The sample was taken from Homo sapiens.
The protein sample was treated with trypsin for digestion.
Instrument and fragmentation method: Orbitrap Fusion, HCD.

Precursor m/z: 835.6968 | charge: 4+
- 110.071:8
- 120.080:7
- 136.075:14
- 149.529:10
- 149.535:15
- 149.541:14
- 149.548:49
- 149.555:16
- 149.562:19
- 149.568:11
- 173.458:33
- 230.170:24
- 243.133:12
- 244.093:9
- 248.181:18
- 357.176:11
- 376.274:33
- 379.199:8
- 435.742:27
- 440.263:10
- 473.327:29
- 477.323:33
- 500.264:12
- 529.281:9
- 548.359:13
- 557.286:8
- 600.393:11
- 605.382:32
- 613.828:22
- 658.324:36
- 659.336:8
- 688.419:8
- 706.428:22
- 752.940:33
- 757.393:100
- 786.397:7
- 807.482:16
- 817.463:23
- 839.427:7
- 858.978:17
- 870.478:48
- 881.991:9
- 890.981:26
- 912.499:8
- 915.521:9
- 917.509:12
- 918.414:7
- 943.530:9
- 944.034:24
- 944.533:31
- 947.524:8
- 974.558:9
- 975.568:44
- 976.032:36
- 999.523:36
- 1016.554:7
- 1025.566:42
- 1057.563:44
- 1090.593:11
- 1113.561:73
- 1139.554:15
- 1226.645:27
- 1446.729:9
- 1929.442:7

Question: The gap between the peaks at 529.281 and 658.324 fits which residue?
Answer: Gap: 129.043 | Match: glutamate (E) | Residue mass: 129.043

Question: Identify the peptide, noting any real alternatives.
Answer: [+229.1629]-SPDEVLENIYGLM[+15.9949]EGK[+229.1629]DPATTGATK[+229.1629] (confidence 99%)

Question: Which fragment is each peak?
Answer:
immonium Y 136.075
intact tag 230.170
int LE 243.133
int EN 244.093
int LEN 357.176
y1 376.274
y2 477.323
b3 529.281
y3 548.359
y4 605.382
b4 658.324
y5-H2O 688.419
y5 706.428
y11^2 752.940
b5 757.393
y6 807.482
y12^2 817.463
y13-CH4SO^2 858.978
b6 870.478
y13^2 890.981
y14-CH4SO^2 915.521
y15-CH4SO^2 944.034
y15-CH4SO^2 13C 944.533
y14^2 947.524
y8 975.568
y15^2 976.032
b7 999.523
y16-CH4SO^2 1025.566
y16^2 1057.563
y9 1090.593
b8 1113.561
b9 1226.645
b11 1446.729

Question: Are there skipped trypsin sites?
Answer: 1, C-terminal to K16.